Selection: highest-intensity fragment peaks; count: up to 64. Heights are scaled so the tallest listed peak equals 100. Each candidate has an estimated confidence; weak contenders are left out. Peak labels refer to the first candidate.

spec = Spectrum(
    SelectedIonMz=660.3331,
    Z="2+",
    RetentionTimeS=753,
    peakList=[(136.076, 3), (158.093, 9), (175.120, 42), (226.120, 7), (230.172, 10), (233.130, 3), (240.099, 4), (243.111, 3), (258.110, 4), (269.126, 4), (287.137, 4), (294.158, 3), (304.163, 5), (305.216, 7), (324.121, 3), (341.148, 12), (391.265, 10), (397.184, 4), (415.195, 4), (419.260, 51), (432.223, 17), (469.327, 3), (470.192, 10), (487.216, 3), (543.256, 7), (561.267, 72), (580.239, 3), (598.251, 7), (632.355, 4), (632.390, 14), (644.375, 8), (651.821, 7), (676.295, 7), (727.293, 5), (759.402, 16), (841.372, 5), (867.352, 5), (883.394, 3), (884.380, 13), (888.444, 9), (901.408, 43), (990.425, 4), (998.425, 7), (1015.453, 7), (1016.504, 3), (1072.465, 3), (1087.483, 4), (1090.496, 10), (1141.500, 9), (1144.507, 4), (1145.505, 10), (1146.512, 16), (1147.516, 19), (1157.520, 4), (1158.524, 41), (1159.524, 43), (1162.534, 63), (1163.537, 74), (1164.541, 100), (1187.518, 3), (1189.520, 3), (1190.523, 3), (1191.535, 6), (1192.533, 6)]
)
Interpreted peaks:
y4: 561.267
b1: 419.260
y7: 901.408
y1: 175.120
y3: 432.223
b4: 759.402
y7-17: 884.380
internal PQD: 341.148
internal PQDE: 470.192
a1: 391.265
b5: 888.444
y1-17: 158.093
b3: 644.375
intact tag: 305.216
parent-17^2: 651.821
y4-18: 543.256
internal PQDEQ: 598.251
y5: 676.295
y2: 304.163
internal PQDEQE: 727.293
y2-17: 287.137
y3-17: 415.195
b6: 1016.504
y7-18: 883.394
Call: [+304.2071]-NPQDEQER (99%)
Molecular formula: C47[13C]7H87N15[15N]2O21 | Theoretical neutral mass: 1318.6438 Da | Mass error: +5.9 ppm | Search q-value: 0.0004 | Organism: Mus musculus | Measured neutral mass: 1318.652 Da

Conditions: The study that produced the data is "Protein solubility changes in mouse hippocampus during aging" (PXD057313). In terms of species, the sample is from Mus musculus. The study examines how protein solubility changes in the mouse hippocampus during aging, profiling soluble and insoluble protein fractions. Samples from different ages and fractions were labelled with 18-plex TMT, pooled, and fractionated by basic pH reverse phase chromatography, so each run holds all conditions. Sample conditions: run type: fraction series; material: hippocampus; fraction: 7. Digestion enzyme: trypsin. Precursors were fragmented using HCD; instrument: Orbitrap Exploris 480.